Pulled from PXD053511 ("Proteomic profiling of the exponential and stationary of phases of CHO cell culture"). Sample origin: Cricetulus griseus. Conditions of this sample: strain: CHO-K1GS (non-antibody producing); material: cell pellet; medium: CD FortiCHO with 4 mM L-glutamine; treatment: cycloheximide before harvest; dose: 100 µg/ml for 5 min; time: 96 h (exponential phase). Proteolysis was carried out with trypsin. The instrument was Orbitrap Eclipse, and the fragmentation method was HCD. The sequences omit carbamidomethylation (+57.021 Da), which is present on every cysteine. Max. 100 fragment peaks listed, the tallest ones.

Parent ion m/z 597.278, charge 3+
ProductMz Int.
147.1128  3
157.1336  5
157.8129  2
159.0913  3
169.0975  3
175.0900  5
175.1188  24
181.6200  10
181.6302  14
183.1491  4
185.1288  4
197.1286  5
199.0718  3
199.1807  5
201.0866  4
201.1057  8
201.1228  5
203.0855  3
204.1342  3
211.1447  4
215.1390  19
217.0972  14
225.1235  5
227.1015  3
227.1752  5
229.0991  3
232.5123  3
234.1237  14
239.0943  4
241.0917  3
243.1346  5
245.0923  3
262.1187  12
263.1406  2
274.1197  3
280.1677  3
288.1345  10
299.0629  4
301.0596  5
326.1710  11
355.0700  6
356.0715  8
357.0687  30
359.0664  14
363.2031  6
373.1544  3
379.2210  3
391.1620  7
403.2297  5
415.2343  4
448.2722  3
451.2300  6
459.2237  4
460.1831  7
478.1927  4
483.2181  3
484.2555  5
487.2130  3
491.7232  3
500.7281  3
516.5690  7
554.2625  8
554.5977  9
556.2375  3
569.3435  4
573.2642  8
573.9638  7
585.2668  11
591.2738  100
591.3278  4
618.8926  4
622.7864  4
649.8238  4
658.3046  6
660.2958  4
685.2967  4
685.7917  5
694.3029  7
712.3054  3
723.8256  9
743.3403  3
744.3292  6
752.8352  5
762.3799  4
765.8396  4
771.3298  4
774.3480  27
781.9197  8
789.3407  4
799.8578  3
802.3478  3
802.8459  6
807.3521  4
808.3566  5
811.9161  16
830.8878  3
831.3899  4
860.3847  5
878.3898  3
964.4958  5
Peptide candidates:
- ELTMASLPFPFDVER with a calcium ion in place of two protons (+37.947 Da) (unlocalised)	strong, 90%
Fragment assignments: y1 175.1188; a2 215.1390; b2-H2O 225.1235; b2 243.1346; b3-H2O 326.1710; int TMAS 391.1620; y3 403.2297; y13^3 516.5690; y14^3 554.2625; y14^3 iso1 554.5977; precursor-H2O^3 591.2738; y10^2 622.7864; y11^2 658.3046; y12^2 723.8256; y13-NH3^2 765.8396; y13^2 774.3480; y14^2 830.8878; y14^2 iso1 831.3899